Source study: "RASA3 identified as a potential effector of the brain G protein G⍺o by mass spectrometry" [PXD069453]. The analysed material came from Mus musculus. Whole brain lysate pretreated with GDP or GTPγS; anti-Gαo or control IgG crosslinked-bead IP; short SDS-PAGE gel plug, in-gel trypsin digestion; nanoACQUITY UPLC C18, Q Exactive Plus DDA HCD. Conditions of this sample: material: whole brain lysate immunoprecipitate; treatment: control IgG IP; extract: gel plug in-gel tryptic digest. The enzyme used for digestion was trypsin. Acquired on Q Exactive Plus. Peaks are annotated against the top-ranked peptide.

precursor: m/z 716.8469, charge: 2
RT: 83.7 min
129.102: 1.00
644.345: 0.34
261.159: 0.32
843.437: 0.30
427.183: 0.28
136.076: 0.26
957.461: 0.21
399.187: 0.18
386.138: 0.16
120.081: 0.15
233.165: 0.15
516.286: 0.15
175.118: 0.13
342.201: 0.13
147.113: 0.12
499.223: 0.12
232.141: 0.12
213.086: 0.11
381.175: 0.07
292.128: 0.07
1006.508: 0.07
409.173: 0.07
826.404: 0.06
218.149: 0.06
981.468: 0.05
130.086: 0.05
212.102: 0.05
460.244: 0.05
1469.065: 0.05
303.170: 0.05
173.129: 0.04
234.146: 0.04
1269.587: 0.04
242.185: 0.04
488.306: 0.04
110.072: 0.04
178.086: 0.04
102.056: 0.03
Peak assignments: 175.118 = y1, 232.141 = y2, 516.286 = y5, 644.345 = y7, 843.437 = y9, 1006.508 = y10, 427.183 = b4, 826.404 = y9-NH3, 409.173 = b4-H2O, 399.187 = a4, 136.076 = immonium Y
Peptide call: [Gln->pyro-Glu]-QDSLYQAGAANVGR
Match confidence: good, 90%
Mods: cyclisation to pyroglutamate on the N-terminus; Molecular formula: C60H93N19O22; Calculated mass: 1431.6743 Da; Intensity explained: 37%; Cleavages seen: 6 of 13; From protein: Protein LRATD1 (Lratd1, Q9D650); Protein positions: 163-176; Species: Mus musculus; Order not shown by the fragments: Q1-L4, Q6-A7, G8-A9, A10-V12